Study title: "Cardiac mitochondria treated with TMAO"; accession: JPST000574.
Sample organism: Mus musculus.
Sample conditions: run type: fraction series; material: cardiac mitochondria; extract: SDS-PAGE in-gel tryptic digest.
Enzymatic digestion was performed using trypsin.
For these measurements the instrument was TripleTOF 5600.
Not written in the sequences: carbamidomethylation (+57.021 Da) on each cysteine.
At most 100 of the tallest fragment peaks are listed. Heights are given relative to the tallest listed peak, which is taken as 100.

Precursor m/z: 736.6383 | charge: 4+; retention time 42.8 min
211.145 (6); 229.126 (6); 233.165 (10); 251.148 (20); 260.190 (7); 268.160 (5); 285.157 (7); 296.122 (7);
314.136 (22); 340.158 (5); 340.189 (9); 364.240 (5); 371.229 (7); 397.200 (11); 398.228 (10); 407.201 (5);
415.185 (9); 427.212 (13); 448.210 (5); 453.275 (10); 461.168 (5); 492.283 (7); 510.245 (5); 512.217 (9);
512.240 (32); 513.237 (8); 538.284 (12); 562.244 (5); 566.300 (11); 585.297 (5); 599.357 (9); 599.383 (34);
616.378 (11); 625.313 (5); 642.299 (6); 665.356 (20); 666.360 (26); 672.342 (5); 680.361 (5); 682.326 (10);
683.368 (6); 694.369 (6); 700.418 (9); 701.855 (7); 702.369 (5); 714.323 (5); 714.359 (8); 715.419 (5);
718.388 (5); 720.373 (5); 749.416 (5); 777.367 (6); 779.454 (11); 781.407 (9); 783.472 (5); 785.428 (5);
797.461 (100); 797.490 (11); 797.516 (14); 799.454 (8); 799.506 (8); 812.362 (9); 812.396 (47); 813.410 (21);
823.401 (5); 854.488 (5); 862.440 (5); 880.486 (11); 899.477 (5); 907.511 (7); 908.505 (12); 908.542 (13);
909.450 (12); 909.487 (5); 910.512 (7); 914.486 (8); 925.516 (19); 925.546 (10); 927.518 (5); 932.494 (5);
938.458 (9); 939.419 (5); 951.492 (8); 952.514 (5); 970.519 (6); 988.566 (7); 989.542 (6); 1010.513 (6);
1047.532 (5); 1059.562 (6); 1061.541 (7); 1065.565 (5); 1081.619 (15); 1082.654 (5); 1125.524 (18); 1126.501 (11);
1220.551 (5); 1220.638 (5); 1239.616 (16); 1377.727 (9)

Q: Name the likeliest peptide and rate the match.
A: IHISDVM(ox)PTDLPGLEDLGVQPTPLELK 99%

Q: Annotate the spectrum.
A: b2 (251.148), internal-GVQ (285.157), internal-PTD-H2O (296.122), internal-PTD (314.136), internal-PLE (340.189), b3 (364.240), y3-H2O (371.229), internal-GLED (415.185), internal-M(ox)PTD (461.168), internal-PTPLE (538.284), b5 (566.300), y5 (599.383), b6 (665.356), y6 (700.418), y7-H2O (779.454), y7 (797.490), b7 (812.396), y8-H2O (907.511), y8-NH3 (908.505), b8 (909.450), y8 (925.546), b9 (1010.513), y10 (1081.619), b10 (1125.524)

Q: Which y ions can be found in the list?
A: y5, y6, y7, y8 and y10.

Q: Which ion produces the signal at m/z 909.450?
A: What appears at m/z 909.450 is b8, namely the first 8 residues (IHISDVMP), charge 1+.

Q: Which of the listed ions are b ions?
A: b2, b3, b5, b6, b7, b8, b9 and b10.